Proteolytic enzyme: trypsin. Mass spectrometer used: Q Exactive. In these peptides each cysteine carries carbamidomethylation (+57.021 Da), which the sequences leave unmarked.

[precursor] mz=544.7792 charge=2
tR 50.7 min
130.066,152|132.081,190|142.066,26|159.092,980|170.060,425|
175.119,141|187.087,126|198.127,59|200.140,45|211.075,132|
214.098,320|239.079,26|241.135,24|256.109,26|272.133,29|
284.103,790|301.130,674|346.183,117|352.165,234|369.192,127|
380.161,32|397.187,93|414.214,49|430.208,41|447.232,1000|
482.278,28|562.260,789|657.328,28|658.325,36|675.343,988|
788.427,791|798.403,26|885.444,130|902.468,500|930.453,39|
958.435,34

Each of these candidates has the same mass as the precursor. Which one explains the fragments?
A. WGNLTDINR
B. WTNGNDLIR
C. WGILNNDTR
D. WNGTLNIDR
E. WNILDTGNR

Option E. The number of matched b and y ions is 2 for A, 2 for B, 2 for C, 4 for D and 9 for E.

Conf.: 0.99
Interpreted peaks:
imm. W	159.092
y1	175.119
y2-NH3	272.133
b2-NH3	284.103
b2	301.130
y3	346.183
b3-NH3	397.187
b3	414.214
y4-NH3	430.208
y4	447.232
y5	562.260
y6-H2O	657.328
y6	675.343
y7	788.427
y8-NH3	885.444
y8	902.468